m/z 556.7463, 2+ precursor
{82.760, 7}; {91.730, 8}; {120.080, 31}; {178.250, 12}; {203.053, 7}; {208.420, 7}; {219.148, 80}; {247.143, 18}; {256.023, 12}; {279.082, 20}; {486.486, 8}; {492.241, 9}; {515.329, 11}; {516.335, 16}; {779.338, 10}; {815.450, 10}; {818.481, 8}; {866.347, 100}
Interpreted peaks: {"120.080": "imm. F", "219.148": "a2", "247.143": "b2", "492.241": "y5", "866.347": "y9"}
Call: FVSGDDGSNSK
Confidence in the match: 0.60
Runners-up: another sequence or form, probability 0.40

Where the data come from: Yeast (Saccharomyces cerevisiae) strains expressing HA-tagged Tom40 or a Tom40-18 variant were compared with a pdr5-deletion strain carrying the empty p426-ADH vector, four replicates each. The design likely probes proteins associated with the mitochondrial outer membrane translocase Tom40. The sample: organism: Saccharomyces cerevisiae. Enzyme used for proteolysis: trypsin. Acquired with HCD fragmentation.